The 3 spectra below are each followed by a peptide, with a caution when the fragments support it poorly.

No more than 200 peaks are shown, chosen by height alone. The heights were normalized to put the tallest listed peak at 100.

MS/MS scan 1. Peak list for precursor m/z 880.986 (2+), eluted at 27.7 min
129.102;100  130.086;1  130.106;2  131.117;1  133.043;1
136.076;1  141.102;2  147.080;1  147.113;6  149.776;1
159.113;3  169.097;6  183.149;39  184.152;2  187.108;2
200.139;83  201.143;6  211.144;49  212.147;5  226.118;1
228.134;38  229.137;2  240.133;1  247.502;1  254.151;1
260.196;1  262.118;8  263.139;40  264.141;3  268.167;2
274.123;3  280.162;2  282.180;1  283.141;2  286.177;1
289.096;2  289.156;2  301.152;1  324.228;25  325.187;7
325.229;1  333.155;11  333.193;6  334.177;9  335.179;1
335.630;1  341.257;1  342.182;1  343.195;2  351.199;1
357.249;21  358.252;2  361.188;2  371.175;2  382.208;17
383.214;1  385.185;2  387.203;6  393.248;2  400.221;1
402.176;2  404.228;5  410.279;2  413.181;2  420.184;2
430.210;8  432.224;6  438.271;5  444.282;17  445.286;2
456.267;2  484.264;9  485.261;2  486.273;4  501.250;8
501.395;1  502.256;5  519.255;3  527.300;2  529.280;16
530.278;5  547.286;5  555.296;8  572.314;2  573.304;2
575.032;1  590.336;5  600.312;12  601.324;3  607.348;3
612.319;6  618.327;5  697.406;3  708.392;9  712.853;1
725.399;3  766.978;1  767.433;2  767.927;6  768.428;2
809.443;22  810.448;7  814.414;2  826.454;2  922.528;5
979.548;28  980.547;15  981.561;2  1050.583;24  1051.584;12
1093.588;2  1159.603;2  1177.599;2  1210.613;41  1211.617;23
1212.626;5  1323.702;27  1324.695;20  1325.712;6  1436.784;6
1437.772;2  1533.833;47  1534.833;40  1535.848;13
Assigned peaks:
m/z 147.113: y1
m/z 260.196: y2
m/z 357.249: y3
m/z 444.282: y4
m/z 607.348: y5
m/z 708.392: y6
m/z 809.443: y7
m/z 922.528: y8
m/z 979.548: y9
m/z 1050.583: y10
m/z 1210.613: y11
m/z 1323.702: y12
m/z 1436.784: y13
m/z 1533.833: y14
m/z 228.134: b2
m/z 325.187: b3
m/z 438.271: b4
m/z 130.086: y1-NH3
m/z 129.102: a1
m/z 200.139: a2
m/z 410.279: a4
m/z 141.102: internal AP-CO
m/z 169.097: internal AP
m/z 183.149: internal PL-CO
m/z 211.144: internal PL
m/z 274.123: internal LC[Carbamidomethyl]
m/z 282.180: internal APL
m/z 289.096: internal C[Carbamidomethyl]AG
m/z 324.228: internal PLL
m/z 343.195: internal AGIT
m/z 387.203: internal LLC[Carbamidomethyl]
m/z 402.176: internal LC[Carbamidomethyl]AG
m/z 484.264: internal PLLC[Carbamidomethyl]
m/z 555.296: internal PLLC[Carbamidomethyl]A
m/z 612.319: internal PLLC[Carbamidomethyl]AG
m/z 133.043: imm C(cam)
m/z 136.076: imm Y
m/z 130.106: a1 iso1
m/z 184.152: internal PL-CO iso1
m/z 201.143: a2 iso1
m/z 212.147: internal PL iso1
m/z 229.137: b2 iso1
m/z 325.229: internal PLL iso1
m/z 358.252: y3 iso1
m/z 445.286: y4 iso1
m/z 485.261: internal PLLC[Carbamidomethyl] iso1
m/z 810.448: y7 iso1
m/z 980.547: y9 iso1
m/z 981.561: y9 iso2
m/z 1051.584: y10 iso1
m/z 1211.617: y11 iso1
m/z 1212.626: y11 iso2
m/z 1324.695: y12 iso1
m/z 1325.712: y12 iso2
m/z 1437.772: y13 iso1
m/z 1534.833: y14 iso1
m/z 1535.848: y14 iso2
Leading candidate: [Carbamidomethyl]-VAPLLC[Carbamidomethyl]AGITTYSPLK [likely]
Precursor neutral mass: 1759.957 Da

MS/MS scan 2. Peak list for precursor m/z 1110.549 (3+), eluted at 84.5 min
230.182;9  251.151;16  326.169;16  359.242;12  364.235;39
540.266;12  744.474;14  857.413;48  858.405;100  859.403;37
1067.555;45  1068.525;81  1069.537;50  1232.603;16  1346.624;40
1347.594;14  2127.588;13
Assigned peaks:
m/z 359.242: y3
m/z 858.405: y8
m/z 1068.525: y10
m/z 1346.624: y12
m/z 251.151: b2
m/z 364.235: b3
m/z 744.474: b7
m/z 326.169: internal PLD
m/z 540.266: internal PDLVD
m/z 859.403: y8 iso1
m/z 1069.537: y10 iso1
Leading candidate: LHIPIVAPLDTNC[Carbamidomethyl]DPDLVDYPIPGN[Deamidated]DDAIR [toss-up]
Precursor neutral mass: 3328.625 Da

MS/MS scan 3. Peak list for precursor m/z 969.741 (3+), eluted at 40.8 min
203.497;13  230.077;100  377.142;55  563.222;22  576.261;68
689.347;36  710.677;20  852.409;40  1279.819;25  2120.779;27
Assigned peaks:
m/z 576.261: y5
m/z 689.347: y6
m/z 852.409: y7
m/z 230.077: b2
m/z 377.142: b3
m/z 563.222: b4
Leading candidate: DNFWQM[Oxidation]GDSGPC[Carbamidomethyl]GPC[Carbamidomethyl]SEIYIDQGEK selected as M+1 [very likely]
Chemical formula: C122H176N32O45S3; Bond coverage: 6 of 24; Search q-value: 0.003; From protein: Alanine--tRNA ligase (alaS, P56452); Precursor neutral mass: 2906.201 Da (M+1 peak)

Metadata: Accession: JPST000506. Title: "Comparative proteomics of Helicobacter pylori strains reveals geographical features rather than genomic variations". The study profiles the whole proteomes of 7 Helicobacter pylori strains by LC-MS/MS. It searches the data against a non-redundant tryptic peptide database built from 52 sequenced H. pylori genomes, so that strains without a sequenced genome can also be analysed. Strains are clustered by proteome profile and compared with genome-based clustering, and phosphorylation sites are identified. Protease used: trypsin.